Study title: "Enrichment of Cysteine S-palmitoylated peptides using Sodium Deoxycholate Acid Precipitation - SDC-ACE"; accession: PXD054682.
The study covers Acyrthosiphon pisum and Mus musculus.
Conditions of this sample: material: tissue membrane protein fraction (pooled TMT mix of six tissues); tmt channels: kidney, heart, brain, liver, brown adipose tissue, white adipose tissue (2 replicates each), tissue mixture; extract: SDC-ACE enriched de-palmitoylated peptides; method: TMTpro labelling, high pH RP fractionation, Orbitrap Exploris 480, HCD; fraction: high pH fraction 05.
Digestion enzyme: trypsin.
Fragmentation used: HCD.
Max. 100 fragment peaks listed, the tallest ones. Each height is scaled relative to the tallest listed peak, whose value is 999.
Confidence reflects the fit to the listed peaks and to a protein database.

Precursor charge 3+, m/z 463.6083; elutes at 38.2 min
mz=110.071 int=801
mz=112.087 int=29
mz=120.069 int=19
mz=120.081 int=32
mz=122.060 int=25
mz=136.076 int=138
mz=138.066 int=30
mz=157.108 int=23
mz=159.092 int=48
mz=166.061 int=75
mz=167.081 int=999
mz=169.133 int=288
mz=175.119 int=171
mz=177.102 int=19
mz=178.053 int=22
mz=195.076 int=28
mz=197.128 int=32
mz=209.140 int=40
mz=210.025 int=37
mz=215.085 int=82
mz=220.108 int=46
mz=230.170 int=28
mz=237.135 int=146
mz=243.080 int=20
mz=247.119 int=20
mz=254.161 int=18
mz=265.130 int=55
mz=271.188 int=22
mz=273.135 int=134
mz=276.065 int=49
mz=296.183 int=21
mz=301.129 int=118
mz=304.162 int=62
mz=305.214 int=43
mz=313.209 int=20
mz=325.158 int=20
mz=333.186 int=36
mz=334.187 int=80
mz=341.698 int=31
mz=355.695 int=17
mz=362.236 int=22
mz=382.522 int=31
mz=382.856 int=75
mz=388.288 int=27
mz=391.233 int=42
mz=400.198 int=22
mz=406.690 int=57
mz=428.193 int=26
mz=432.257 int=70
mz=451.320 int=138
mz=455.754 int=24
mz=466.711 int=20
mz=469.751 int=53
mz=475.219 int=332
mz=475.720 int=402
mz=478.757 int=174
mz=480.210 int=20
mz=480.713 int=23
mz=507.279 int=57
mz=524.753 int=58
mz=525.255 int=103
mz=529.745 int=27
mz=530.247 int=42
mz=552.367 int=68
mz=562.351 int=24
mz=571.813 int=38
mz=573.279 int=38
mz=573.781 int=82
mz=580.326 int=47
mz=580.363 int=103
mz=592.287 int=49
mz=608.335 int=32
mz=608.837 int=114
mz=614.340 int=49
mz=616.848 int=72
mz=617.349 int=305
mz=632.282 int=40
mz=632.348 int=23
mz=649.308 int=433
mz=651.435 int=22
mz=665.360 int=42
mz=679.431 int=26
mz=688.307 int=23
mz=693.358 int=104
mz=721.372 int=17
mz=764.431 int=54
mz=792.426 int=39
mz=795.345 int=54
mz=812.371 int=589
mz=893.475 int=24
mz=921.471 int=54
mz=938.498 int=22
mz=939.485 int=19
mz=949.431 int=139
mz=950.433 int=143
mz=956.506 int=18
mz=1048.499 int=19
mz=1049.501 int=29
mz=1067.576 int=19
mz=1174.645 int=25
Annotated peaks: [(112.09, "Imm-R-NH3"), (157.11, "b2(2+)"), (159.09, "Imm-W"), (296.18, "b2-NH3"), (305.21, "intact tag"), (313.21, "b2"), (355.70, "b6(2+)"), (451.32, "y1"), (469.75, "b8(2+)"), (507.28, "b5-NH3"), (562.35, "y2-H2O"), (580.36, "y2"), (679.43, "y3"), (693.36, "b6-NH3"), (792.43, "b7-NH3"), (921.47, "b8-NH3"), (938.50, "b8")]
Potential peptides:
* RRPGGWVEK[TMTpro] (75%)
Measured neutral mass: 1387.803 Da